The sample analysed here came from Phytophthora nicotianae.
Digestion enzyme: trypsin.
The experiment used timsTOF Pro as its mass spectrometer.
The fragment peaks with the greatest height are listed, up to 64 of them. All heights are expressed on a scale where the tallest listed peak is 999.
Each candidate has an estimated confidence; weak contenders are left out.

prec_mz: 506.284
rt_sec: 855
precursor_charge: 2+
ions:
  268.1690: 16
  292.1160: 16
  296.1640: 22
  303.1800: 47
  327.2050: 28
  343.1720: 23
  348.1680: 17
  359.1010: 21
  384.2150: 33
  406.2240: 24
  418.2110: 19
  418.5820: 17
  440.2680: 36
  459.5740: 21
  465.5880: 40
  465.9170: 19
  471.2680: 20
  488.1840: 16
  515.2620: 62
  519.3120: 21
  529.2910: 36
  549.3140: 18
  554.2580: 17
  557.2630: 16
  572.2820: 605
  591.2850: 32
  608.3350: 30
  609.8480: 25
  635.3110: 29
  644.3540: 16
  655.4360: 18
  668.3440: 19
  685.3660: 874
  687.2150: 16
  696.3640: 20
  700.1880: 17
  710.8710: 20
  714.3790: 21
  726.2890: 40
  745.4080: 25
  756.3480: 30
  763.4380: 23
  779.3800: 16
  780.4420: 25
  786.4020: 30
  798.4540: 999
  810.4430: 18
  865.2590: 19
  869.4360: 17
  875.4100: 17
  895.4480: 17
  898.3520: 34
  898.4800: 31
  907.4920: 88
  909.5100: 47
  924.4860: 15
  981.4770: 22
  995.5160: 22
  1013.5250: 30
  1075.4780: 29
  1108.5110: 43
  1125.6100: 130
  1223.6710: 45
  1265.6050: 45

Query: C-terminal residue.
Arginine, written R.

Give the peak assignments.
303.1800 y2; 418.2110 y3; 515.2620 y4; 572.2820 y5; 685.3660 y6; 798.4540 y7; 327.2050 b3; 668.3440 y6-NH3; 780.4420 y7-H2O; 268.1690 int IGP

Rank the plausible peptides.
NVIIGPDQR
Conf.: 99%

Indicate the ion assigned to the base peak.
Ion: y7. m/z: 798.4540. Corresponds to the last 7 residues (IIGPDQR), charge 1+.

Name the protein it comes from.
Probable pectate lyase F (AM587_10007357, A0A0W8CVH4), residues 80 to 88 (other genes whose proteins hold it: 5).

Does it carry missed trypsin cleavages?
No missed sites.